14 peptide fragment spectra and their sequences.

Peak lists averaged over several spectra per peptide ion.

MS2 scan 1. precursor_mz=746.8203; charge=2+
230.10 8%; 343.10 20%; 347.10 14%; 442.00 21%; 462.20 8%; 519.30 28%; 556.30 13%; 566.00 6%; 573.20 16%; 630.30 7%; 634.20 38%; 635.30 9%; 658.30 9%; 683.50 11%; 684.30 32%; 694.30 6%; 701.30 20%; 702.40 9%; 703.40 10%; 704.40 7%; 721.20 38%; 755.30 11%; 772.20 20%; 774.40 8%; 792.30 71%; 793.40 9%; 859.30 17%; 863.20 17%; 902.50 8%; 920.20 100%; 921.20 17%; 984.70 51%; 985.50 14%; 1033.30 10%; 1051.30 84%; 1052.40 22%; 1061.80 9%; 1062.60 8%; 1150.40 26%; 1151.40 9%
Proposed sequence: DNIVMGAASDGDGDR (prob. 99%)
Intensity explained: 80%
Fragment annotation: b2 = 230.10, b3 = 343.10, y3 = 347.10, y4 = 462.20, y5 = 519.30, b5-NH3 = 556.30, b5 = 573.20, b6 = 630.30, y6 = 634.20, y6 iso1 = 635.30, b7-NH3 = 684.30, b7 = 701.30, b7 iso1 = 702.40, y7 = 721.20, b8-NH3 = 755.30, b8 = 772.20, y8 = 792.30, y8 iso1 = 793.40, b9 = 859.30, y9 = 863.20, y10 = 920.20, y10 iso1 = 921.20, y11-H2O = 1033.30, y11 = 1051.30, y11 iso1 = 1052.40, y12 = 1150.40, y12 iso1 = 1151.40

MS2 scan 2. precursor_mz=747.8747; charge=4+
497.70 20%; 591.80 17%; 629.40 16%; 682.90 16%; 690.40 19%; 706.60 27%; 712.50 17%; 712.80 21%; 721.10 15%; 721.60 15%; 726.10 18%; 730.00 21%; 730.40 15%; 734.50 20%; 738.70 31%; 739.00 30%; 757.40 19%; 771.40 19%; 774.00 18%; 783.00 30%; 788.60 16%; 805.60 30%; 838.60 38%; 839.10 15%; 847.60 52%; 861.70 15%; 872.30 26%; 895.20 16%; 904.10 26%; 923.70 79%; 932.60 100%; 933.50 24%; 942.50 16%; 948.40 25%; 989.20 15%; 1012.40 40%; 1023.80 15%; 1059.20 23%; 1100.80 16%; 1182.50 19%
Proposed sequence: APEALFQPSALGLENAGIHEATYNSIM(+15.99)K (prob. 99%)
Intensity explained: 44%
Fragment annotation: y12²⁺ = 690.40, b14²⁺ = 712.80, b7 = 757.40, y6 = 771.40, y14²⁺ = 783.00, b16²⁺ = 805.60, y15²⁺ = 847.60, y7 = 872.30, y16²⁺ = 904.10, y17²⁺ = 932.60, y18²⁺ = 989.20, b10 = 1012.40, b21²⁺ or y20-H2O²⁺ = 1059.20, b12 = 1182.50

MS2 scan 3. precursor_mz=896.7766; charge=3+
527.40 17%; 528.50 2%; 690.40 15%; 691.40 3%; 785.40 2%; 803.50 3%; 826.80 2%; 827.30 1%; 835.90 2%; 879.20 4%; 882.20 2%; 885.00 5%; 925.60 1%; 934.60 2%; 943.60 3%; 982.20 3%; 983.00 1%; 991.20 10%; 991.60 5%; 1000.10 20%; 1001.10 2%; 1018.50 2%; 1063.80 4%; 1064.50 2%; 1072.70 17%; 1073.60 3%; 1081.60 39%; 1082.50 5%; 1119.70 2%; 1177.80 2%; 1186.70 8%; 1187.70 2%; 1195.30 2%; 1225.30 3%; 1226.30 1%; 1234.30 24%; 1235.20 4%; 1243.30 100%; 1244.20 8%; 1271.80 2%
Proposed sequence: GHSPAEAFNETVEEATQSLYPLIGK (prob. 90%)
Intensity explained: 79%
Fragment annotation: y5 = 527.40, y5 iso1 = 528.50, y6 = 690.40, y6 iso1 = 691.40, y7 = 803.50, b16²⁺ = 835.90, b18²⁺ = 943.60, b19-H2O²⁺ = 991.20, b19²⁺ = 1000.10, b20-H2O²⁺ = 1072.70, b20²⁺ = 1081.60, b22²⁺ = 1186.70, b23-H2O²⁺ = 1234.30, b23²⁺ = 1243.30

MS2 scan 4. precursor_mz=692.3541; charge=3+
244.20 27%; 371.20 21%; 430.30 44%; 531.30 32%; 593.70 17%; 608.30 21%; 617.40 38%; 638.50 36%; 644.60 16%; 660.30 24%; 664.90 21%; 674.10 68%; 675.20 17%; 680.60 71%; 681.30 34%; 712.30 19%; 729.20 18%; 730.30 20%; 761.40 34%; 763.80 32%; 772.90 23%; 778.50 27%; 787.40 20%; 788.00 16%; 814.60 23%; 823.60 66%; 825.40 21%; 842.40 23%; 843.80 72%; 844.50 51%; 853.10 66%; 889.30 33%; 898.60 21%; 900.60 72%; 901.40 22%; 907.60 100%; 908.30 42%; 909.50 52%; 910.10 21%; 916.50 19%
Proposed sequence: GSIIMNLLSDAAQTETWPK (prob. 99%)
Intensity explained: 61%
Fragment annotation: y2 = 244.20, b4 = 371.20, y3 = 430.30, y4 = 531.30, b12²⁺ = 593.70, y11-H2O²⁺ = 608.30, y11²⁺ = 617.40, y5 = 660.30, y12-H2O²⁺ = 664.90, y12²⁺ = 674.10, b7-NH3 = 712.30, y13²⁺ = 730.30, y6 = 761.40, b15²⁺ = 772.90, y14-H2O²⁺ = 778.50, y14²⁺ = 787.40, b16-H2O²⁺ = 814.60, b16²⁺ = 823.60, b8-NH3 = 825.40, b8 = 842.40, y15²⁺ = 853.10, y7 = 889.30, b17-H2O²⁺ = 907.60, y16²⁺ = 909.50, b17²⁺ = 916.50

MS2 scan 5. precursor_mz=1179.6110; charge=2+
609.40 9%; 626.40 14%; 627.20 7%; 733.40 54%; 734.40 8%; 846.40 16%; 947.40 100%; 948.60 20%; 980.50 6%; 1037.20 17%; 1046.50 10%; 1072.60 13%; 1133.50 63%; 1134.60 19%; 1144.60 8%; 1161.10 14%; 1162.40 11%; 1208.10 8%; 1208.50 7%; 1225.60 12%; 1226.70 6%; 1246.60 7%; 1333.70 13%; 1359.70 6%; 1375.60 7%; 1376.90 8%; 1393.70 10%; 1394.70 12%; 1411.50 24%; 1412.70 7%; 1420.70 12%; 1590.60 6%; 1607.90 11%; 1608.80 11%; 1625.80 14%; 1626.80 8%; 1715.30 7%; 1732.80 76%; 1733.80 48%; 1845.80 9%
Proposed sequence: DVALNLPTNSSISVTLSQDDLR (prob. 99%)
Intensity explained: 83%
Fragment annotation: b6-NH3 = 609.40, b6 = 626.40, y6 = 733.40, y6 iso1 = 734.40, y7 = 846.40, y8 = 947.40, y8 iso1 = 948.60, y18²⁺ = 980.50, y19²⁺ = 1037.20, y9 = 1046.50, y20²⁺ = 1072.60, y10 = 1133.50, y10 iso1 = 1134.60, b12-NH3 = 1208.50, b12 = 1225.60, b12 iso1 = 1226.70, y11 = 1246.60, y12 = 1333.70, b14-H2O = 1393.70, b14-NH3 = 1394.70, y13 = 1420.70, b16-H2O = 1607.90, b16 = 1625.80, b16 iso1 = 1626.80, y16 = 1732.80, y16 iso1 = 1733.80, y17 = 1845.80

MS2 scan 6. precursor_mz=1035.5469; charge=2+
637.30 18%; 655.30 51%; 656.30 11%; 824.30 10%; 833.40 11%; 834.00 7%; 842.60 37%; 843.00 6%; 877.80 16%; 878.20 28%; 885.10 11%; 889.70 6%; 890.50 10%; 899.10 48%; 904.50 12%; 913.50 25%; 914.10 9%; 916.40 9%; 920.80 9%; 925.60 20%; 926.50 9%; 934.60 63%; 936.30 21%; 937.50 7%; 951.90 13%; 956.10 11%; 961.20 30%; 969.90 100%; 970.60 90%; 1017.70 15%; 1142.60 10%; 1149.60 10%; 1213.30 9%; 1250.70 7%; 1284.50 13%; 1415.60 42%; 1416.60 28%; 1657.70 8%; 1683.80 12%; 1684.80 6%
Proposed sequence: EHGFAIPAINVTSSSTAIAAL (prob. 90%)
Intensity explained: 53%
Fragment annotation: b6-H2O = 637.30, b6 = 655.30, b6 iso1 = 656.30, b17²⁺ = 842.60, b18²⁺ = 899.10, b19²⁺ = 934.60, b9 = 936.30, b20²⁺ = 969.90, b11 = 1149.60, b12 = 1250.70, y15 = 1415.60, y15 iso1 = 1416.60, b17 = 1683.80, b17 iso1 = 1684.80

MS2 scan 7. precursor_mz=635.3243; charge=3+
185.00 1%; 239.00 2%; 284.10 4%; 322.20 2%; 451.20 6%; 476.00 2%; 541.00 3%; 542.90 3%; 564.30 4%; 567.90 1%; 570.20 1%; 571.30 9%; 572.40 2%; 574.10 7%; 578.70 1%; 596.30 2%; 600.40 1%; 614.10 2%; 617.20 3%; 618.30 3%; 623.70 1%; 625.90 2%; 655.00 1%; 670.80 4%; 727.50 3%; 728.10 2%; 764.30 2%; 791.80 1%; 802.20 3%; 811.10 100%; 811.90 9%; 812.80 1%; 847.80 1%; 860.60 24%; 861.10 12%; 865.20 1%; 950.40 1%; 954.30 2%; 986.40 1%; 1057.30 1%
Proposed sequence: AIVPSGASTGIWEALEM(+15.99)R (prob. 90%)
Intensity explained: 69%
Fragment annotation: b3 = 284.10, y3 = 451.20, y7²⁺ = 476.00, y4 = 564.30, b12²⁺ = 571.30, b7 = 596.30, y5-H2O = 617.20, b14²⁺ = 670.80, b15²⁺ = 727.50, y15²⁺ = 811.10, y16²⁺ = 860.60

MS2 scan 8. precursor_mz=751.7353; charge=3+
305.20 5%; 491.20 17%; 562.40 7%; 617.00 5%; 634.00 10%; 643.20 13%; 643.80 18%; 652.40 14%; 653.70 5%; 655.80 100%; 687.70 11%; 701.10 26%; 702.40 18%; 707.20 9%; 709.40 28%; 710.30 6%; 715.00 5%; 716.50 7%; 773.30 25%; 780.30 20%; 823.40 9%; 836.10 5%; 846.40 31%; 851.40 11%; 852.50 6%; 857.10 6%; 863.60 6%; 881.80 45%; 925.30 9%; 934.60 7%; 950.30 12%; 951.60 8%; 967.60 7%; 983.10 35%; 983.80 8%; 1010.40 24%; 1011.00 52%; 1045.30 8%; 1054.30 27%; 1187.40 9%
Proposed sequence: AVAYLNEIKDSVVAAFAWASK (prob. 99%)
Intensity explained: 49%
Fragment annotation: y3 = 305.20, y4 = 491.20, y5 = 562.40, b12-H2O²⁺ = 643.20, b12²⁺ = 652.40, y6 = 709.40, y6 iso1 = 710.30, b15²⁺ = 773.30, y7 = 780.30, b16²⁺ = 846.40, y8 = 851.40, y8 iso1 = 852.50, b17²⁺ = 881.80, y17²⁺ = 925.30, y9 = 950.30, b19²⁺ = 1011.00, b20²⁺ = 1054.30

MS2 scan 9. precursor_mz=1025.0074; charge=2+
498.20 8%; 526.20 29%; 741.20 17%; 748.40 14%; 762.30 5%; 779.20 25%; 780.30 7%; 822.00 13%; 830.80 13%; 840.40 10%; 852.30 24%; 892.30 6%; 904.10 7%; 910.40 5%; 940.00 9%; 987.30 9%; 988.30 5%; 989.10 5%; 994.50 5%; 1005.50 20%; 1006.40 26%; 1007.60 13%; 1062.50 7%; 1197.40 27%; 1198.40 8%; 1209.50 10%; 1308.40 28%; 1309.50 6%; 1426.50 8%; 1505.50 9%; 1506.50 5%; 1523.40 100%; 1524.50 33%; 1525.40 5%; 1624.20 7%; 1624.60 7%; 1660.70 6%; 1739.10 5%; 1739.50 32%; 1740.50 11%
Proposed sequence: GIAFHPTQPLFVSGGDDYK (prob. 99%)
Intensity explained: 72%
Fragment annotation: a5 = 498.20, b5 = 526.20, y7 = 741.20, y14²⁺ = 762.30, y15-H2O²⁺ or y8-H2O = 822.00, y15²⁺ = 830.80, y8 = 840.40, b8 = 852.30, y17²⁺ = 940.00, y9 = 987.30, y9 iso1 = 988.30, b10 = 1062.50, y11 = 1197.40, y11 iso1 = 1198.40, b11 = 1209.50, b12 or y12-NH3 = 1308.40, y13 = 1426.50, y14-H2O = 1505.50, y14 = 1523.40, y14 iso1 = 1524.50, b16 = 1624.60, y15 = 1660.70, b17 = 1739.50, b17 iso1 = 1740.50

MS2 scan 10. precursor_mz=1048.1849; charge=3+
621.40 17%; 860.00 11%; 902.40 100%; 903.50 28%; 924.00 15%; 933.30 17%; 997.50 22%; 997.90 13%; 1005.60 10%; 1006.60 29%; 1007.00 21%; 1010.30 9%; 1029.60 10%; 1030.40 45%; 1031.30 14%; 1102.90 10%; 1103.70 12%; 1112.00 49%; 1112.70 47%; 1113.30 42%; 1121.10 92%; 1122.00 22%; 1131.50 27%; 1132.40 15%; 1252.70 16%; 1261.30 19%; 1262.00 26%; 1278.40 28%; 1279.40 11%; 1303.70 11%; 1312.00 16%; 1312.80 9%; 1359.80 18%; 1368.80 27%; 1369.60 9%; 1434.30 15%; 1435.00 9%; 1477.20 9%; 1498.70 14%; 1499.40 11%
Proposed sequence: DSTSFSFTHPSGLLSATQFTQPALTLMEK (prob. 90%)
Intensity explained: 71%
Fragment annotation: y5 = 621.40, b17-H2O²⁺ = 860.00, y8 = 902.40, y8 iso1 = 903.50, b18-H2O²⁺ = 924.00, b18²⁺ = 933.30, b19-H2O²⁺ = 997.50, b19²⁺ = 1006.60, b9 = 1010.30, y9 = 1030.40, y9 iso1 = 1031.30, b21-H2O²⁺ = 1112.00, b21²⁺ = 1121.10, y10 = 1131.50, y10 iso1 = 1132.40, b24-H2O²⁺ = 1252.70, b24²⁺ = 1262.00, y11 = 1278.40, y11 iso1 = 1279.40, b25²⁺ = 1312.00, b26-H2O²⁺ = 1359.80, b26²⁺ = 1368.80, b27²⁺ = 1434.30, b28²⁺ = 1498.70

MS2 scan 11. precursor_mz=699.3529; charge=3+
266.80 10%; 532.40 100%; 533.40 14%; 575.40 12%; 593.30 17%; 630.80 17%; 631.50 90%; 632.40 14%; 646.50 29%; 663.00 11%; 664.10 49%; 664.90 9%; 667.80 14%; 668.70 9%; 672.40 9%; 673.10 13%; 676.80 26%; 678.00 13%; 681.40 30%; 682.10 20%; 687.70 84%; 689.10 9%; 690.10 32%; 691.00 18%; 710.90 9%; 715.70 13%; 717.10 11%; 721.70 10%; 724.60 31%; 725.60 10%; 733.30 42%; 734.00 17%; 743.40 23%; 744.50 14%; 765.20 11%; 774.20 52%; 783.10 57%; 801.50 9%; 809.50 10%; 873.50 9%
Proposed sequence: ATGSYIAGTNGTSNGIVPM(+15.99)IR (prob. 90%)
Intensity explained: 50%
Fragment annotation: y4²⁺ = 266.80, y4 = 532.40, y4 iso1 = 533.40, b6-H2O = 575.40, b6 = 593.30, y5 = 631.50, y5 iso1 = 632.40, b15²⁺ = 676.80, y14²⁺ = 717.10, b16-H2O²⁺ = 724.60, b16²⁺ = 733.30, b17-H2O²⁺ = 774.20, b17²⁺ = 783.10, y7 = 801.50

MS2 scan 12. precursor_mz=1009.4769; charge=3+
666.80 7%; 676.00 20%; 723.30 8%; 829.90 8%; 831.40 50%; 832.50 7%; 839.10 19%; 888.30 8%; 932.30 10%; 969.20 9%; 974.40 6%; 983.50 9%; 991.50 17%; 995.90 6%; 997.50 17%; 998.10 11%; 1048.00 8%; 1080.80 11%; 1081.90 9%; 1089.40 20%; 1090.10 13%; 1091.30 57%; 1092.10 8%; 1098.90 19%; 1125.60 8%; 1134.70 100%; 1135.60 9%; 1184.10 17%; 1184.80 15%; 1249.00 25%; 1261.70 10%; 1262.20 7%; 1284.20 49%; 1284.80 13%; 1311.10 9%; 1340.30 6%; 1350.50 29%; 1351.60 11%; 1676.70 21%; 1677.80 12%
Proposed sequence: ASSTIAEVSPM(+15.99)YGSHAAPYASTPSAAVGSSR (prob. 90%)
Intensity explained: 75%
Fragment annotation: y14²⁺ = 676.00, b17-H2O²⁺ = 829.90, y9 = 831.40, y9 iso1 = 832.50, b17²⁺ = 839.10, y10 = 932.30, y20²⁺ or b19²⁺ = 969.20, b21²⁺ = 1048.00, b22-H2O²⁺ = 1089.40, y22²⁺ = 1091.30, b22²⁺ = 1098.90, y23-H2O²⁺ = 1125.60, y23²⁺ = 1134.70, y24²⁺ = 1184.10, y25²⁺ = 1249.00, b26²⁺ = 1261.70, y26²⁺ = 1284.20, b27²⁺ = 1311.10, y27²⁺ = 1340.30, y14 = 1350.50, y14 iso1 = 1351.60, b17 = 1676.70, b17 iso1 = 1677.80

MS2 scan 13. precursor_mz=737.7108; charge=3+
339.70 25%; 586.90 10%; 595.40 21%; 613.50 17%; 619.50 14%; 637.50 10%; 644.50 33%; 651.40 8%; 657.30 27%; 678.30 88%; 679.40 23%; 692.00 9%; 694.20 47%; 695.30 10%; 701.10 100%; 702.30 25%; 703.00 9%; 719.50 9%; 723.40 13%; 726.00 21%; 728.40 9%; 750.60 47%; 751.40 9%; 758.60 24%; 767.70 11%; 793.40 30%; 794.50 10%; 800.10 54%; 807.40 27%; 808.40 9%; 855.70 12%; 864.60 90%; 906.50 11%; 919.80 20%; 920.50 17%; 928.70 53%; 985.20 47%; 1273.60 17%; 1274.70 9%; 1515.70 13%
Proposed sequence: ELLQEVVIDHDLEPFEASK (prob. 99%)
Intensity explained: 82%
Fragment annotation: y6²⁺ = 339.70, y10²⁺ = 586.90, b5-H2O = 595.40, b5 or y16-H2O³⁺ = 613.50, y16³⁺ = 619.50, b11-H2O²⁺ = 637.50, y11²⁺ = 644.50, y17³⁺ = 657.30, y6 = 678.30, y6 iso1 = 679.40, y12-H2O²⁺ = 692.00, y12²⁺ = 701.10, b12²⁺ = 703.00, y13²⁺ = 750.60, b13-H2O²⁺ = 758.60, b13²⁺ = 767.70, b7-H2O = 793.40, b7-H2O iso1 = 794.50, y14²⁺ = 800.10, y7 = 807.40, y7 iso1 = 808.40, y15²⁺ = 864.60, b8-H2O = 906.50, y8 = 920.50, y16²⁺ = 928.70, y17²⁺ = 985.20, b11-H2O = 1273.60, b11-H2O iso1 = 1274.70, b13-H2O = 1515.70

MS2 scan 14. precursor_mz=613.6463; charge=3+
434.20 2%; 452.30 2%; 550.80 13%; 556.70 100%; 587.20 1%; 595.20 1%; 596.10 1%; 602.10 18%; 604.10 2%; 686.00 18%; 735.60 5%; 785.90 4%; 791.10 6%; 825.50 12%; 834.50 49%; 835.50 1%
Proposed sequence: GNPTVEVDLTTETGIHR (prob. 90%)
Intensity explained: 85%
Fragment annotation: y15-H2O³⁺ = 550.80, y15³⁺ = 556.70, y12²⁺ = 686.00, y13²⁺ = 735.60, y14²⁺ = 785.90, y15-H2O²⁺ = 825.50, y15²⁺ = 834.50

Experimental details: Origin (species): Schizosaccharomyces pombe. How were the ions fragmented? By CID. Fragment tolerance: 0.5 m/z.